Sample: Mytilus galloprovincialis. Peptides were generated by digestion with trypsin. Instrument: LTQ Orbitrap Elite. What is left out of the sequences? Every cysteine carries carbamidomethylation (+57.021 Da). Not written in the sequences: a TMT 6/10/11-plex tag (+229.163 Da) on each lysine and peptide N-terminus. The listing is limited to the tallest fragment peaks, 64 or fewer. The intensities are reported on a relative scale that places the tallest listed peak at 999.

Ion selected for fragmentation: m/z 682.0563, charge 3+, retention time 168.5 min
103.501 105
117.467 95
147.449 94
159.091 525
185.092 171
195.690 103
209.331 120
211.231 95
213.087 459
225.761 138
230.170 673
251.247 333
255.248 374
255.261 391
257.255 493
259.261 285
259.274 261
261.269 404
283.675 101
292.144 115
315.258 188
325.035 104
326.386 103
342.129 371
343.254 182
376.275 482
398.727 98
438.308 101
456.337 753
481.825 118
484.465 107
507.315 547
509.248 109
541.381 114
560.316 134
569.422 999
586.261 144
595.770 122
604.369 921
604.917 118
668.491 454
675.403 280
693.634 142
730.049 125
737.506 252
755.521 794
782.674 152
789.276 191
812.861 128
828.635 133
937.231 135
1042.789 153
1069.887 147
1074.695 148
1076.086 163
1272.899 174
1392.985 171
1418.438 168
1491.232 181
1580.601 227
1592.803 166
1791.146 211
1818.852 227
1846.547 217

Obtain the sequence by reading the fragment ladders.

Precursor m/z = 682.0563, charge = 3+, neutral mass = 2043.147 Da.

From the C-terminus, the y series, with water plus one proton (19.018) as its origin:
y1 376.275: +357.257 = K(+229.16)
y2 507.315: +131.040 = M
y3 604.369: +97.054 = P
y4 675.403: +71.034 = A
From the final y ion to the full peptide (MH+): 1368.75 = residues not identified by this step

From the N-terminus, the b series, with one proton (1.007) as its origin:
b1 343.254: +342.247 = L/I with the terminal +229.16
b2 456.337: +113.083 = L/I
b3 569.422: +113.085 = L/I
b4 668.491: +99.069 = V
b5 755.521: +87.030 = S

b 755.521 plus y 675.403 differs from the neutral mass plus two protons by 614.24 = residues not identified by this step

That gives LLLVS<gap 614.24>APMK; these steps do not settle the rest. L stands for leucine or isoleucine, which have the same mass.

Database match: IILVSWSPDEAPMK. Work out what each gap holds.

WSPDE weighs 614.234, for the gap of 614.24.
Calculated mass 2043.148 Da; observed 2043.147 Da.

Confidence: 0.99
Fragment annotation:
- 569.42: b3
- 604.37: y3
- 755.52: b5
- 456.34: b2
- 230.17: cleaved tag
- 507.32: y2
- 159.09: imm. W
- 376.28: y1
- 668.49: b4
- 342.13: int PDE
- 675.40: y4
- 737.51: b5-H2O
- 315.26: a1
- 343.25: b1